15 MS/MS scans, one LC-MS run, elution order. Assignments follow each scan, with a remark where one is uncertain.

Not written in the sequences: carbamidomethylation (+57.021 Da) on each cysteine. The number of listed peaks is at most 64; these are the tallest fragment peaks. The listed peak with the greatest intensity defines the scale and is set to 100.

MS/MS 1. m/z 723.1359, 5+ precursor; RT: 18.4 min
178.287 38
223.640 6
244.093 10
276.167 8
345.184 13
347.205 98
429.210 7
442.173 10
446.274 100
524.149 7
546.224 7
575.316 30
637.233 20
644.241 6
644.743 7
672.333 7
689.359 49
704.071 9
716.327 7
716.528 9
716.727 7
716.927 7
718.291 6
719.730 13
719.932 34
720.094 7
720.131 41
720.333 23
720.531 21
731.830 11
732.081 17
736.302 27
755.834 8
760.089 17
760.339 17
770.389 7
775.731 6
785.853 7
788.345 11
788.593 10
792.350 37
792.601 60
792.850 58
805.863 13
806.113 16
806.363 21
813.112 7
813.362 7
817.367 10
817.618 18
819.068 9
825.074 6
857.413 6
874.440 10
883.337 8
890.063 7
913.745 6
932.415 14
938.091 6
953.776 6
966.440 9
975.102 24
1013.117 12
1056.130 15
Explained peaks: y2 +TR at 276.17, y3 +A at 347.21, y4 +V at 446.27, y4(2+) at 223.64, y5 +E at 575.32, y6 +N at 689.36, y6(2+) at 345.18, y8 +GQ at 874.44, y22(3+) at 775.73, b4 at 524.15, b5 +L at 637.23, b6 +V at 736.30, b25(3+) at 932.42, b26(3+) +Q at 975.10, b27(3+) +N at 1013.12, b28(3+) +E at 1056.13, y6-NH3 at 672.33, y8-NH3 at 857.41, y8-NH3(2+) at 429.21, b6-H2O at 718.29, precursor-NH3(5+) at 719.73, internal NE at 244.09, precursor-NH3(5+) isotope at 719.93, precursor-NH3(5+) 2nd isotope at 720.13, precursor-NH3(5+) 3rd isotope at 720.33
Rank 1: SEM(+15.99)CLVMEQM(+31.99)GLVVEAHHHEVATAGQNEVATR
Estimated confidence: 0.25
Competing matches: SEM(+15.99)CLVM(+31.99)EQMGLVVEAHHHEVATAGQNEVATR, probability 0.10
The peaks do not settle the modification site.

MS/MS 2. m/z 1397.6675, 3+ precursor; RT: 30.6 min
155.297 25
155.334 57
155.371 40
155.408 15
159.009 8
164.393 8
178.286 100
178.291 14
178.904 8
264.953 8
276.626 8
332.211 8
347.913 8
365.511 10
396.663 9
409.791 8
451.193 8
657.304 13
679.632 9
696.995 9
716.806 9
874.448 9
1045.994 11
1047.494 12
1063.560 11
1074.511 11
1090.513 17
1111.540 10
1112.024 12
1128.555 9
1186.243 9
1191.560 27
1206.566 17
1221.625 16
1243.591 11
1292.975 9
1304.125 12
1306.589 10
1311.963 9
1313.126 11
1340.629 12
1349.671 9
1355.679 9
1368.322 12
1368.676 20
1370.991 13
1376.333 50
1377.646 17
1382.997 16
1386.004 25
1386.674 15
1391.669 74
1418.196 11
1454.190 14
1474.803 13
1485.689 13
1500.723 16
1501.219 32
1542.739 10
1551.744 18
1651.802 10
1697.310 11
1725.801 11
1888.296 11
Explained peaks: y5 at 657.30, y10 at 1090.51, y11 +T at 1191.56, y12 +D at 1306.59, y27(2+) at 1485.69, b13 at 1221.63, b22(2+) at 1112.02, b26(2+) at 1313.13, b29(2+) +FLD at 1500.72, y13-CH4SO at 1355.68, b21-NH3(2+) at 1045.99, b26-H2O(2+) at 1304.13, b27-H2O(2+) at 1377.65, precursor-CH4SO(3+) at 1376.33, precursor-H2O(3+) at 1391.67, b29(2+) isotope at 1501.22
Rank 1: VASGEAGGITQHIGAYHVETEN(+0.98)GMITFLDTPGHAAFTSM(+15.99)R
Estimated confidence: 0.50

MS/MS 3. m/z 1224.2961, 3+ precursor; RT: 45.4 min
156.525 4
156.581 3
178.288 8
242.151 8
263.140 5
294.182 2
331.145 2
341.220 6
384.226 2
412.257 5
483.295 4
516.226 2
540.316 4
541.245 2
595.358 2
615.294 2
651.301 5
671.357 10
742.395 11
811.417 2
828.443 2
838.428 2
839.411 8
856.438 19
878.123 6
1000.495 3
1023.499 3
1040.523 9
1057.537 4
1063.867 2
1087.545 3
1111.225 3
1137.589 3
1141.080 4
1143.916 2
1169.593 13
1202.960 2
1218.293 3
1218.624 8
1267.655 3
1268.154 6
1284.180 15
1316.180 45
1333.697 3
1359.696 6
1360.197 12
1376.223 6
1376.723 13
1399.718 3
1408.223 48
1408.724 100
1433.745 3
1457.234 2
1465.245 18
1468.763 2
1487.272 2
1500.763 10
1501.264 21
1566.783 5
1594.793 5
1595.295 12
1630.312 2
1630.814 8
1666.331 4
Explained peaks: y17(2+) at 1000.50, y20(2+) +PAL at 1141.08, y21(2+) +G at 1169.59, y23(2+) +PV at 1267.66, y24(2+) +P at 1316.18, y25(2+) +S at 1359.70, y26(2+) +P at 1408.22, y27(2+) +N at 1465.25, y28(2+) +A at 1500.76, y30(2+) +GM at 1594.79, y31(2+) +A at 1630.31, y33(3+) +VA at 1143.92, b2 +LQ at 242.15, b3 +V at 341.22, b4 +A at 412.26, b5 +A at 483.30, b6 +G at 540.32, b7 +M at 671.36, b8 +A at 742.40, b9 +N at 856.44, b11 +PS at 1040.52, b14 +PPV at 1333.70, y21-CH4SO(2+) at 1137.59, y24-CH4SO(2+) at 1284.18, y26-CH4SO(2+) at 1376.22, y26-NH3(2+) at 1399.72, y28-CH4SO(2+) at 1468.76, b9-H2O at 838.43, b9-NH3 at 839.41, b11-NH3 at 1023.50, a9 at 828.44, precursor-CH4SO(3+) at 1202.96, precursor-H2O(3+) at 1218.29, precursor-NH3(3+) at 1218.62, internal PPV at 294.18, internal AAGM at 331.15, internal GVNI at 384.23, y23(2+) isotope at 1268.15, y25(2+) isotope at 1360.20, y26-CH4SO(2+) isotope at 1376.72, y26(2+) isotope at 1408.72, y28(2+) isotope at 1501.26, y30(2+) isotope at 1595.30, y31(2+) isotope at 1630.81
Rank 1: LQVAAGMANPSPPVGPALGQQGVNIM(+15.99)EFCK(+42.05)AFNAK
Estimated confidence: 0.25

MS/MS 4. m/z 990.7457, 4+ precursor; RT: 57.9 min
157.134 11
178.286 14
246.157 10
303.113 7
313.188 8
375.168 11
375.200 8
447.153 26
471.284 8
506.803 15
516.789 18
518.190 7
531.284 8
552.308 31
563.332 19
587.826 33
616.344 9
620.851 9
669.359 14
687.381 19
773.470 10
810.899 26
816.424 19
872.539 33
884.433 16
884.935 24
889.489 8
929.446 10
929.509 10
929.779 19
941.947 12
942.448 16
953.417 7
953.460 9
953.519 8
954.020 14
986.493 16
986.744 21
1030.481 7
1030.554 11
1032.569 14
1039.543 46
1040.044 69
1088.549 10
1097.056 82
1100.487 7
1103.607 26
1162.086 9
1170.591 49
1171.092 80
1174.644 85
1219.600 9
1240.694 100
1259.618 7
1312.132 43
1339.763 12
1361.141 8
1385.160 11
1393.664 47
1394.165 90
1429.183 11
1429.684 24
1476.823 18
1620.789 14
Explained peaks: y2 +AR at 246.16, y3 +E at 375.20, y5 +QL at 616.34, y6 +A at 687.38, y7 +E at 816.42, y8 +L at 929.51, y9 +T at 1030.55, y11 +PL at 1240.69, y11(2+) at 620.85, y12 +V at 1339.76, y13 +H at 1476.82, y16(2+) +MAV at 889.49, y17(2+) +Q at 953.52, y19(2+) +GD at 1039.54, y20(2+) +D at 1097.06, y21(2+) +F at 1170.59, y24(2+) +N(-17.03)AD at 1312.13, y25(2+) +Y at 1393.66, y25(3+) at 929.45, y26(2+) +A at 1429.18, b3 +AIQ at 313.19, b5 +LH at 563.33, b7 +PL at 773.47, b8 +V at 872.54, b9 +C at 1032.57, b9(2+) at 516.79, b10 +A at 1103.61, b10(2+) at 552.31, b11 +A at 1174.64, b11(2+) at 587.83, b12(2+) +Y at 669.36, b15 +N(-17.03)AD at 1620.79, b15(2+) at 810.90, b16(2+) +F at 884.43, b17(2+) +D at 941.95, y20-NH3(2+) at 1088.55, y21-NH3(2+) at 1162.09, y22-NH3(2+) at 1219.60, y25-NH3(2+) at 1385.16, a2 at 157.13, precursor-NH3(4+) at 986.49, internal CAA at 303.11, internal YN(-17.03)AD at 447.15, b16(2+) isotope at 884.94, y25(3+) isotope at 929.78, b17(2+) isotope at 942.45, y17(2+) isotope at 954.02, precursor-NH3(4+) isotope at 986.74, y19(2+) isotope at 1040.04, y21(2+) isotope at 1171.09, y25(2+) isotope at 1394.17, y26(2+) isotope at 1429.68
Rank 1: AIQLHPLVCAAYN(-17.03)ADFDGDQMAVHVPLTLEAQLEAR
Estimated confidence: 0.70

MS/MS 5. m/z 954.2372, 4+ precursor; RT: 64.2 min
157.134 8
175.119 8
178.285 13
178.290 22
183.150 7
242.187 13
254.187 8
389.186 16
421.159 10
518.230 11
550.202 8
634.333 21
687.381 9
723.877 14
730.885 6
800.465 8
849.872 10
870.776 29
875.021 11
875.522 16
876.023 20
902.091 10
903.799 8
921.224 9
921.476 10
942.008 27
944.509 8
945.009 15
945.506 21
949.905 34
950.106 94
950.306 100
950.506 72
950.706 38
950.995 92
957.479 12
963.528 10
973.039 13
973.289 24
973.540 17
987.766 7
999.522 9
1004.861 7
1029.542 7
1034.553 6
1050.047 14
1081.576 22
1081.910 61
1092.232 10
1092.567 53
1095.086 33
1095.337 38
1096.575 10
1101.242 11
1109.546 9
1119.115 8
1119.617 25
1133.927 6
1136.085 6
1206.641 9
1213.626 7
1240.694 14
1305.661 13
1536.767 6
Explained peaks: no ion series assigned
Rank 1: unknown

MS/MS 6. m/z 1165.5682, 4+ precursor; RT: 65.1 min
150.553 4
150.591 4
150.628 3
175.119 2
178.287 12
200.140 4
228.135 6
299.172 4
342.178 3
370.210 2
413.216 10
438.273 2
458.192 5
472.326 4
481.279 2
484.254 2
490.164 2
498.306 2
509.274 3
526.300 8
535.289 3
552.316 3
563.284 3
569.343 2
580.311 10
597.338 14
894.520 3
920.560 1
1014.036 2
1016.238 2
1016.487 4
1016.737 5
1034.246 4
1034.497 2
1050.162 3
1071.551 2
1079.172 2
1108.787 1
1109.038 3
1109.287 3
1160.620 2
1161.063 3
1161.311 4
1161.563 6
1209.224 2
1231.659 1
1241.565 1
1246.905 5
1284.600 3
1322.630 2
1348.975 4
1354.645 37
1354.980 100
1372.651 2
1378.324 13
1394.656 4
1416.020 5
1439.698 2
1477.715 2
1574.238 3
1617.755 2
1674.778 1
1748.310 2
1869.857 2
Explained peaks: y1 +R at 175.12, y4 +ALI at 472.33, y8 at 894.52, y10 +HE at 1160.62, y11 +A at 1231.66, y17(2+) at 1014.04, y18(2+) +D at 1071.55, y26(2+) at 1574.24, y27(2+) +S at 1617.76, y28(2+) +N at 1674.78, y29(2+) +F at 1748.31, y31(2+) +NE at 1869.86, y31(3+) at 1246.91, y32(3+) +I at 1284.60, y34(3+) +PL at 1354.65, y35(3+) +A at 1378.32, y36(3+) +L at 1416.02, y37(3+) +A at 1439.70, y38(3+) +N at 1477.72, b2 +NL at 228.14, b3 +N at 342.18, b4 +A at 413.22, b5 +L at 526.30, b6 +A at 597.34, b9 +PLI at 920.56, b24(2+) at 1394.66, y5-H2O at 569.34, y23-H2O(2+) at 1372.65, b5-NH3 at 509.27, b6-NH3 at 580.31, a2 at 200.14, a5 at 498.31, precursor-NH3(4+) at 1161.06, internal LNA at 299.17, internal NALA at 370.21, internal PLIN at 438.27, precursor-NH3(4+) isotope at 1161.31, precursor-NH3(4+) 2nd isotope at 1161.56, y34(3+) isotope at 1354.98
Rank 1: NLNALAPLINEFNSPQCMLCTDDRNPWEIAHEGHIDALIR isolated at M+1
Estimated confidence: 0.90
Matched intensity: 78%
Backbone bonds with an ion: 19 of 39
Residues whose order the peaks leave open: N1-L2, P7-L8, N10-E11, P15-D22, N25-I29, H31-E32, G33-D36, A37-I39

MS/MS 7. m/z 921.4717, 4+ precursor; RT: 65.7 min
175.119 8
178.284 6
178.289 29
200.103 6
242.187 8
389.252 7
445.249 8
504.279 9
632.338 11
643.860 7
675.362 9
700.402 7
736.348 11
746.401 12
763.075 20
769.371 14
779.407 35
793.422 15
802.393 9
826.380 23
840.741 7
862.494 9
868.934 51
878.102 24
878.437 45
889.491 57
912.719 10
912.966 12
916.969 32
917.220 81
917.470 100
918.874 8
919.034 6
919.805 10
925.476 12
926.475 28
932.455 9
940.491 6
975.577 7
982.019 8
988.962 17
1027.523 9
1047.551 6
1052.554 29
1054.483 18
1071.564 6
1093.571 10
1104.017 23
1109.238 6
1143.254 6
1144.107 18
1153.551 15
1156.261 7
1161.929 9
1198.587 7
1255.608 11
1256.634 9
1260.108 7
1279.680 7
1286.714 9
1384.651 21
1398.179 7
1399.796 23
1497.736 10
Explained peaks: no ion series assigned
Rank 1: not identified

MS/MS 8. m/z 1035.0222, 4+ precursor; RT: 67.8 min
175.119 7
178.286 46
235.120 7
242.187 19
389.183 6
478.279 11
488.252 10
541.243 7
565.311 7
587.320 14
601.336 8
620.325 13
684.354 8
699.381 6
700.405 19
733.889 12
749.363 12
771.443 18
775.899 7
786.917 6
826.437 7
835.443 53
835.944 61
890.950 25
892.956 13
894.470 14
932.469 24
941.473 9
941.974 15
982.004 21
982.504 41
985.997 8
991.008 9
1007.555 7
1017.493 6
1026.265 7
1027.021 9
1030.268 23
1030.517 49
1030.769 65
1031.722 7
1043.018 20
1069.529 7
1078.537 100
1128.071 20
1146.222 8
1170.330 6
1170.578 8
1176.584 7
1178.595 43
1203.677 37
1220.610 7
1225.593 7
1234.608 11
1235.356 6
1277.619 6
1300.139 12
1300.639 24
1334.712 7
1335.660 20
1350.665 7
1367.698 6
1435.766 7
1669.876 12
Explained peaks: y1 +R at 175.12, y4 +GFV at 478.28, y5 +S at 565.31, y8 +TEV at 894.47, y9 +I at 1007.56, y11 +PV at 1203.68, y12 +M at 1334.71, y13 +T at 1435.77, y14(2+) +H at 786.92, y15 +P at 1669.88, y15(2+) at 835.44, y16(2+) +D at 892.96, y17(2+) +W at 986.00, y18(2+) +N at 1043.02, y19(2+) +A at 1078.54, y20(2+) +V at 1128.07, y21(2+) +T at 1178.60, y24(2+) +GGE at 1300.14, y25(2+) +A at 1335.66, b5 at 488.25, b6 +V at 587.32, b7 +L at 700.41, b8 +A at 771.44, b20(2+) at 941.97, b22(2+) +VA at 1027.02, y15-H2O(2+) at 826.44, y19-H2O(2+) at 1069.53, b13-H2O(2+) at 620.33, b14-H2O at 1350.67, b25-H2O(2+) at 1225.59, precursor-H2O(4+) at 1030.52, precursor-NH3(4+) at 1030.77, internal PH at 235.12, internal PYGA at 389.18, internal PYGAVL at 601.34, y15(2+) isotope at 835.94, y24(2+) isotope at 1300.64
Rank 1: VPYGAVLAKGDGEQ(-17.03)VAGGETVANWDPHTMPVITEVSGFVR
Estimated confidence: 0.60

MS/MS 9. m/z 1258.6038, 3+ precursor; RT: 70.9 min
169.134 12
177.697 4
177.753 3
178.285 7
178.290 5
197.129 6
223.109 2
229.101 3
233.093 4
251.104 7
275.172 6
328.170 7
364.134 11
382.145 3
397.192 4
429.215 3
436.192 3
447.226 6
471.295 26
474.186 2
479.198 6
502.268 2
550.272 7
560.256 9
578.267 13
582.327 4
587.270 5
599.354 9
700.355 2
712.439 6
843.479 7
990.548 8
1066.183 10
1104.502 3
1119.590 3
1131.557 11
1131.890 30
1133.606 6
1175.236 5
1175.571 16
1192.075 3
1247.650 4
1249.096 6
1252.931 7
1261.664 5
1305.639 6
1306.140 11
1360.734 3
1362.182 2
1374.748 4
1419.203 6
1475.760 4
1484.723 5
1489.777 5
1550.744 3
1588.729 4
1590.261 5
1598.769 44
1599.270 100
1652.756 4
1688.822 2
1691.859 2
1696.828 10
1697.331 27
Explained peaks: y3 +GAK at 275.17, y5 +PV at 471.30, y6 +Q at 599.35, y7 +I at 712.44, y8 +M at 843.48, y9 +F at 990.55, y10 +E(+14.02) at 1133.61, y11 +Q at 1261.66, y12 +I at 1374.75, y13 +D at 1489.78, y22(2+) at 1192.08, y23(2+) +N at 1249.10, y24(2+) +I at 1305.64, y25(2+) +I at 1362.18, y26(2+) +N at 1419.20, y27(2+) +M at 1484.72, y29(2+) +PM at 1598.77, y31(2+) +PV at 1696.83, y31(3+) at 1131.56, y32(3+) +M at 1175.24, b2 +YS at 251.10, b3 +M at 382.15, b4 +P at 479.20, b5 +V at 578.27, y6-NH3 at 582.33, y29-NH3(2+) at 1590.26, b2-H2O at 233.09, b3-H2O at 364.13, b5-H2O at 560.26, a2 at 223.11, a5 at 550.27, precursor-NH3(3+) at 1252.93, internal PV-CO at 169.13, internal PV at 197.13, internal MP at 229.10, internal MPV at 328.17, internal PMMN at 474.19, internal PMMNI at 587.27, internal PMMNII at 700.36, y31(3+) isotope at 1131.89, y32(3+) isotope at 1175.57, y24(2+) isotope at 1306.14, y29(2+) isotope at 1599.27, y31(2+) isotope at 1697.33
Rank 1: YSMPVPMMNIINGGEHADNNVDIQE(+14.02)FMIQPVGAK
Estimated confidence: 0.45
Competing matches: YSMPVPMMNIINGGE(+14.02)HADNNVDIQEFMIQPVGAK, probability 0.20; YSMPVPMMNIINGGEHADNNVD(+14.02)IQEFMIQPVGAK, probability 0.10; YSMPVPMMNIINGGEHAD(+14.02)NNVDIQEFMIQPVGAK, probability 0.10
The peaks do not settle the modification site.

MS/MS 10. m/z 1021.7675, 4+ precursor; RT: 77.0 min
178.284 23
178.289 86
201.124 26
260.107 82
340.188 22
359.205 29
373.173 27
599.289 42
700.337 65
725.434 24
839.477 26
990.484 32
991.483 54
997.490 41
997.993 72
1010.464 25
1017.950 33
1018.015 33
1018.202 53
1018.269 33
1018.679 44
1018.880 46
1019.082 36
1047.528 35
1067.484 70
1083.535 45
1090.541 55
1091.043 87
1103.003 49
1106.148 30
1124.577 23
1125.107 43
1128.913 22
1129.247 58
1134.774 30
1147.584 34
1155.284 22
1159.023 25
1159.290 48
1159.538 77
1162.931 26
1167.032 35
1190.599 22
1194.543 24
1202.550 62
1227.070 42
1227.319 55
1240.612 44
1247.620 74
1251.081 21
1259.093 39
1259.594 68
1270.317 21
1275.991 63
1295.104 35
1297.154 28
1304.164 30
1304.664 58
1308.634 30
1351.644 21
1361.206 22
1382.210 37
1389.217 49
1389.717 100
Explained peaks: y16(2+) at 997.49, y18(2+) +SV at 1090.54, y20(2+) +SL at 1190.60, y21(2+) +N at 1247.62, y22(2+) +I at 1304.16, y24(2+) +GL at 1389.22, y30(3+) at 1128.91, b2 +VC at 260.11, b5 +PIE at 599.29, b6 +T at 700.34, b11 at 1194.54, y16(2+) isotope at 997.99, y18(2+) isotope at 1091.04, y30(3+) isotope at 1129.25, y22(2+) isotope at 1304.66, y24(2+) isotope at 1389.72
Rank 1: VCPIETPEGPNIGLINSLSVYAQTNEYGFLE(+14.02)TPYRK
Estimated confidence: 0.15
Competing matches: VCPIETPEGPNIGLINSLSVYAQTNE(+14.02)YGFLETPYRK, probability 0.15; VCPIETPEGPNIGLINSLSVYAQTNEYGFLETPYR(+14.02)K, probability 0.05
The peaks do not settle the modification site.

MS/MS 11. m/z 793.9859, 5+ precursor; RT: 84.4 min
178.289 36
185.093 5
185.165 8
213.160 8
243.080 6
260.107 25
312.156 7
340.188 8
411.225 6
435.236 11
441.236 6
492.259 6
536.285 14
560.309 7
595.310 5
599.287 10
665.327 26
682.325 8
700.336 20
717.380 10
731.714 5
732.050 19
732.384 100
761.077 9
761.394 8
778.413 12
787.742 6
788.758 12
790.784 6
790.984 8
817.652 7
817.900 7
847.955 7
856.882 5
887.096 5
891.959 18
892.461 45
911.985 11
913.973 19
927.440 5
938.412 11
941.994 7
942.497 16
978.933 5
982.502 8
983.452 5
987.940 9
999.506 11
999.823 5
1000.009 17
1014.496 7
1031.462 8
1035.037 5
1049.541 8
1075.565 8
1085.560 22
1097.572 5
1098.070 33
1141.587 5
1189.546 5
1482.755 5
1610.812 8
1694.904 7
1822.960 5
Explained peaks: y3 +PYR at 435.24, y4 +T at 536.29, y5 +E at 665.33, y6 +L at 778.41, y8 +GF at 982.50, y14(2+) at 856.88, y15(2+) +Y at 938.41, y16(2+) +V at 987.94, y17(2+) +S at 1031.46, b2 +VC at 260.11, b5 +PIE at 599.29, b6 +T at 700.34, b9 +PEG at 983.45, y16-H2O(2+) at 978.93, b6-H2O at 682.33, internal PIE at 340.19, internal PIET at 441.24
Rank 1: VCPIETPEGPNIGLINSLSVYAQTNEYGFLETPYR + an aluminium ion in place of three protons (+23.958 Da) (site open)
Estimated confidence: 0.40

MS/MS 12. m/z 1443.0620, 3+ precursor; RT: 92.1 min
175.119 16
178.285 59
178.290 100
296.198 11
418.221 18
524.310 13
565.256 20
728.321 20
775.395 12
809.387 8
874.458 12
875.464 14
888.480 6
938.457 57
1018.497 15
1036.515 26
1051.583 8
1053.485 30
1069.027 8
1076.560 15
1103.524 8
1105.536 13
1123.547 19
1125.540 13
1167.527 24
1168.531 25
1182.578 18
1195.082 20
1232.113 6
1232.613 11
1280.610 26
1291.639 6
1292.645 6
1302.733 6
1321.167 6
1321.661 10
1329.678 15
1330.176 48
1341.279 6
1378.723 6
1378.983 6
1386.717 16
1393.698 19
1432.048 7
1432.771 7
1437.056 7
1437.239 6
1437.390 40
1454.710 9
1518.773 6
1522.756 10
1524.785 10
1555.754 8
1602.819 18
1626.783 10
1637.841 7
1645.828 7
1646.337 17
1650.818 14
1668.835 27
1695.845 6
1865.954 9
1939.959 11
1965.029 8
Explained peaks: y1 +R at 175.12, y3 +GW at 418.22, y4 +M(+15.99) at 565.26, y5 +Y at 728.32, y7 +PL at 938.46, y8 +D at 1053.49, y9 +N at 1167.53, y10 +L at 1280.61, y11 +L at 1393.70, y12 +Q(+0.98) at 1522.76, y13 +Q at 1650.82, y20(2+) at 1182.58, y21(2+) +V at 1232.11, y23(2+) +PV at 1330.18, y24(2+) +L at 1386.72, y25(2+) +T at 1437.24, y26(2+) +Y at 1518.77, y28(2+) +PA at 1602.82, y29(2+) +S at 1646.34, b7 at 809.39, b10 +GGI at 1036.52, b11 +S at 1123.55, b13 +PA at 1291.64, b14 +Y at 1454.71, b15 +T at 1555.75, b16 +L at 1668.84, y7-CH4SO at 874.46, y9-CH4SO at 1103.52, y23-H2O(2+) at 1321.17, y23-NH3(2+) at 1321.66, b3-H2O at 296.20, b10-H2O at 1018.50, b11-H2O at 1105.54, precursor-H2O(3+) at 1437.06, precursor-NH3(3+) at 1437.39, internal PVVLD at 524.31, y9 isotope at 1168.53, y21(2+) isotope at 1232.61, b13 isotope at 1292.65
Rank 1: LSLYTACGGISPAYTLPVVLDVGTNNQQ(+0.98)LLNDPLYM(+15.99)GWR
Estimated confidence: 0.75
Competing matches: LSLYTACGGISPAYTLPVVLDVGTNN(+0.98)QQLLNDPLYM(+15.99)GWR, probability 0.10; LSLYTACGGISPAYTLPVVLDVGTN(+0.98)NQQLLNDPLYM(+15.99)GWR, probability 0.10; LSLYTACGGISPAYTLPVVLDVGTNNQ(+0.98)QLLNDPLYM(+15.99)GWR, probability 0.05
The peaks do not settle the modification site.

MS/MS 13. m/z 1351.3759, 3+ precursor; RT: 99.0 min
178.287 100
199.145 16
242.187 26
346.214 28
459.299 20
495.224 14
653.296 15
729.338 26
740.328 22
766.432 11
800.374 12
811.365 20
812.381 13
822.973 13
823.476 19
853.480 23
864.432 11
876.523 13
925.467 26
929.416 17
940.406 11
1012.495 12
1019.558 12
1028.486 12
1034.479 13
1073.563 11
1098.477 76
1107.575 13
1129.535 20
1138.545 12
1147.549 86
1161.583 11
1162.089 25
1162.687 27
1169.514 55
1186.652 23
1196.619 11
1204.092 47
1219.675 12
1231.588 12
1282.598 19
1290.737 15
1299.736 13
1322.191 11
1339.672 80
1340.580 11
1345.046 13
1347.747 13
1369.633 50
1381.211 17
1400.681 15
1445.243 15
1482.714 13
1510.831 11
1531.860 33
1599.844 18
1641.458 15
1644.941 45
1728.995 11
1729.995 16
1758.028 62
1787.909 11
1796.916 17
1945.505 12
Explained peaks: y4 at 495.22, y6 +GT at 653.30, y7 +S at 740.33, y8 +A at 811.37, y9 +E at 940.41, y11 +GT at 1098.48, y12 +A at 1169.51, y13 +L at 1282.60, y14 +S at 1369.63, y15 +I at 1482.71, y23(2+) at 1147.55, y24(2+) +I at 1204.09, y27(2+) +QLI at 1381.21, y35(2+) at 1796.92, b2 +VV at 199.15, b3 +F at 346.21, b4 +I at 459.30, b9 at 1019.56, b11 +SL at 1219.68, b14 +AQL at 1531.86, b15 +I at 1644.94, b16 +I at 1758.03, y11-CH4SO at 1034.48, y23-H2O(2+) at 1138.55, y35-H2O(2+) at 1787.91, precursor-H2O(3+) at 1345.05
Rank 1: VVFIPNYSVSLAQLIIPAADLSEQISLAGTEASGTSNM(+15.99)K isolated at M+1
Estimated confidence: 0.99
Matched intensity: 50%
Backbone bonds with an ion: 19 of 38
Residues whose order the peaks leave open: P5-V9, S10-L11, Q13-L14, P17-Q24, G29-T30, G34-T35, S36-K39

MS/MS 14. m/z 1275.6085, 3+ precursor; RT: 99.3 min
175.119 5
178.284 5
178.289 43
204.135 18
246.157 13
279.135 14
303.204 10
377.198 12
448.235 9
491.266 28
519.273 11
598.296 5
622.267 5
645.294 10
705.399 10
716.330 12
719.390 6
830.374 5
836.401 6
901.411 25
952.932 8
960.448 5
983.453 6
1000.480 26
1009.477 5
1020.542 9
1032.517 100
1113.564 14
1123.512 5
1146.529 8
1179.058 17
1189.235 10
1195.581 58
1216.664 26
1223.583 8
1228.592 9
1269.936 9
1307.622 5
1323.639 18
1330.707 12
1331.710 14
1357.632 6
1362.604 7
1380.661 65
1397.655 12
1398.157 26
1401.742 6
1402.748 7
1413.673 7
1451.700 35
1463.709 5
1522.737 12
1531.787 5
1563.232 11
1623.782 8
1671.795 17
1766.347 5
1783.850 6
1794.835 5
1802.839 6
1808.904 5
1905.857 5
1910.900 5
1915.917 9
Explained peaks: no ion series assigned
Rank 1: no peptide assigned

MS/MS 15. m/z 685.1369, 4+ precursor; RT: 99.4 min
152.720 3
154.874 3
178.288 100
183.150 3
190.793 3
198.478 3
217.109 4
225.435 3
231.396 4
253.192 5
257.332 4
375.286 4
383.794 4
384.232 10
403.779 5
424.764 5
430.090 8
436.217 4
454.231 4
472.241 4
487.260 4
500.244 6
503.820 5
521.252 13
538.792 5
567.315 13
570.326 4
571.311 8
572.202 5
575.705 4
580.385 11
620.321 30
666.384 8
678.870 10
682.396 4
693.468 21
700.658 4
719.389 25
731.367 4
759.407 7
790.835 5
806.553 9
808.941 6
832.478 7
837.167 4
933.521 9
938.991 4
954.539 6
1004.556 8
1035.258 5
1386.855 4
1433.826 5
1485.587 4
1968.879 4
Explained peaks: y4 at 521.25, y5 +V at 620.32, y6 +V at 719.39, y7 +L at 832.48, y8 +T at 933.52, y9 +A at 1004.56, y14(2+) at 759.41, y15(2+) +V at 808.94, b6 at 580.39, b7 +I at 693.47, b8 +I at 806.55, b8(2+) at 403.78, b10(2+) +AE at 503.82, b13(2+) +DVE(+14.02) at 682.40, y13-H2O(2+) at 678.87
Rank 1: AGKPLLIIAEDVE(+14.02)GEALATLVVNTMR
Estimated confidence: 0.70
Competing matches: AGKPLLIIAEDVEGE(+14.02)ALATLVVNTMR, probability 0.15
The peaks do not settle the modification site.

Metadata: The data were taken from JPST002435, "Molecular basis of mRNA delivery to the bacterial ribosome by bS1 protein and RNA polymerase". The sample was sourced from Escherichia coli. Recorded for this sample: fraction: peptide SEC fraction 5. Proteins were cut into peptides with trypsin. Acquired on Orbitrap Fusion Lumos with HCD.